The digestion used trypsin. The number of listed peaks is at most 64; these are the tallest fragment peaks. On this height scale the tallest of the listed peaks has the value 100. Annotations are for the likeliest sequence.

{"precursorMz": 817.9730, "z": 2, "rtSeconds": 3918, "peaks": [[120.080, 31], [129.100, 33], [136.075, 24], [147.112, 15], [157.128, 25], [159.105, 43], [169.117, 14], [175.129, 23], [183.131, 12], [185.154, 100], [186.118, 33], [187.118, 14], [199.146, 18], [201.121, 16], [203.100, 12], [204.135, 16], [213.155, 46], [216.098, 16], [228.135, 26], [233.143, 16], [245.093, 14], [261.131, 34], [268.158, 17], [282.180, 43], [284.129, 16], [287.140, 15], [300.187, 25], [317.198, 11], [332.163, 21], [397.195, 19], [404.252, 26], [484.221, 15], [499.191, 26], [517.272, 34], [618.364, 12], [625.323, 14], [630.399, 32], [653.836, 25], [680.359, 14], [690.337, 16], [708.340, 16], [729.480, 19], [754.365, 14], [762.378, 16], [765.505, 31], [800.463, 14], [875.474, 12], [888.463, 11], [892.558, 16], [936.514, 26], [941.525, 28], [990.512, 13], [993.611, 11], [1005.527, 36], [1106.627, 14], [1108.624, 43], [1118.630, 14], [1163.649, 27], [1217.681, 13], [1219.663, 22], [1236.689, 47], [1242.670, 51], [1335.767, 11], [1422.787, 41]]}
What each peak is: y(1) +K (147.112), y(2) +G (204.135), y(4) +SL (404.252), y(7) +VLL (729.480), y(8) +Y (892.558), y(9) +T (993.611), y(10) +D (1108.624), y(11) +Q (1236.689), y(12) +V (1335.767), y(13) +S (1422.787), b(3) +VIS (300.187), b(9) (1005.527), b(10) +L (1118.630), y(11)-NH3 (1219.663), b(3)-H2O (282.180), b(6)-NH3 (625.323), b(8)-H2O (888.463), imm. Y (136.075)
Possible sequences:
1) VISVQDTYVLLSLGK 0.99
Modifications: none
Chemical formula: C75H127N17O23
Calculated monoisotopic mass: 1633.9291 Da
Intensity explained: 29%
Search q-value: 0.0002
Residues whose order the peaks leave open: V1-I2, S12-L13